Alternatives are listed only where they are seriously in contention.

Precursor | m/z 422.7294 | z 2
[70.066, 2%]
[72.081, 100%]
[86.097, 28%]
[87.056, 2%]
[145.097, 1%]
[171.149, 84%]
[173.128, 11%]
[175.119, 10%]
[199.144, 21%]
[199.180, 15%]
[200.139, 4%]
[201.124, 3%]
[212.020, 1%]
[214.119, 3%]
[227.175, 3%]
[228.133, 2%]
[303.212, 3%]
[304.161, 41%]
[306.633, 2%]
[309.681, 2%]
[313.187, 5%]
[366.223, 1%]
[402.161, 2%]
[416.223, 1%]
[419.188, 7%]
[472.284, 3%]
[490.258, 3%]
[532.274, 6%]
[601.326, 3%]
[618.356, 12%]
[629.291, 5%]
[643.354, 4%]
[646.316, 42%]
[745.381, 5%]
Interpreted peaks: 175.12 -> y1 +R | 304.16 -> y2 +E | 419.19 -> y3 +D | 532.27 -> y4 +I | 646.32 -> y5 +N | 745.38 -> y6 +V | 199.14 -> b2 +VV | 313.19 -> b3 +N | 402.16 -> y3-NH3 | 629.29 -> y5-NH3 | 171.15 -> a2 | 200.14 -> internal NI-CO | 214.12 -> internal VN | 228.13 -> internal NI | 72.08 -> imm V | 86.10 -> imm L/I | 87.06 -> imm N
Match: VVNIDER 0.99
Mods: none
Elemental formula: C35H61N11O13
Calculated mass: 843.4450 Da
Explained intensity: 84%
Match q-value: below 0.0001
Organism: Pseudomonas aeruginosa
Precursor neutral mass: 843.444 Da
Order taken from the database: none

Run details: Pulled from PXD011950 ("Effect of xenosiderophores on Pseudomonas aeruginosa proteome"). Sample species: Pseudomonas aeruginosa PAO1. Experimental condition: strain: PAO1; material: cell lysate; medium: iron-starvation medium. Proteins were subjected to digestion with trypsin. Note that the instrument was Q Exactive.